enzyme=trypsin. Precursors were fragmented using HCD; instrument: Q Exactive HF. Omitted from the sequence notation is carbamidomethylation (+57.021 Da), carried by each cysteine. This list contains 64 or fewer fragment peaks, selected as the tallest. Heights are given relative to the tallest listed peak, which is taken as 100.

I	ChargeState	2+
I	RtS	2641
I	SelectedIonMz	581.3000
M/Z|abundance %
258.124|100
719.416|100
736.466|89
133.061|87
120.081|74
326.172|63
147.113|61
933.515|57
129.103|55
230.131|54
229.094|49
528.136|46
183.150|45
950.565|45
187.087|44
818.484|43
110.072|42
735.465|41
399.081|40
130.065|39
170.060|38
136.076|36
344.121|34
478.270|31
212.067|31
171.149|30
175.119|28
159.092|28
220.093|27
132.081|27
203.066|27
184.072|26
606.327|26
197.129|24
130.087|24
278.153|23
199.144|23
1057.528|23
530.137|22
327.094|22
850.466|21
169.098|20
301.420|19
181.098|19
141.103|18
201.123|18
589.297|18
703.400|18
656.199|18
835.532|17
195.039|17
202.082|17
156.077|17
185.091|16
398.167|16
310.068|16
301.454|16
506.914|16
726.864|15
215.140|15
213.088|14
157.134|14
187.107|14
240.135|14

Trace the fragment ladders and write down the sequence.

The precursor ion (m/z 581.3000, charge 2+) has a neutral mass of 1160.585 Da.

y-ion series, C-terminus onward, starting at 19.018 (water plus a proton):
y1 147.113: +128.095 = K
y2 278.153: +131.040 = M
y4 478.270: +200.117 = a gap that could be L/I + S, or T + V
y5 606.327: +128.057 = Q
y6 719.416: +113.089 = L/I
y7 818.484: +99.068 = V
y8 933.515: +115.031 = D
From the last y ion to the intact peptide (MH+): 228.08 = a gap that could be M + P, or N + N

Reading the b ions from the N-terminus, with a proton (1.007) as the start:
b2 229.094: +228.087 = a gap that could be M + P, or N + N
b3 344.121: +115.027 = D

Putting the steps together: (228.087 Da)DVLQ(200.117 Da)MK. This is not a full sequence. Leu and Ile weigh the same, so both are written L.

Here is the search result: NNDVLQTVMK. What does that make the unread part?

Gap 228.087 -> NN (228.086)
Gap 200.117 -> TV (200.116)
Its calculated mass is 1160.586 Da, and the precursor gives 1160.585.

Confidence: secure
Fragment ions: 129.103 -> y1-H2O+; 130.087 -> y1-NH3+; 147.113 -> y1+; 212.067 -> b2-NH3+; 229.094 -> b2+; 278.153 -> y2+; 327.094 -> b3-NH3+; 344.121 -> b3+; 478.270 -> y4+; 589.297 -> y5-NH3+; 606.327 -> y5+; 719.416 -> y6+; 818.484 -> y7+; 933.515 -> y8+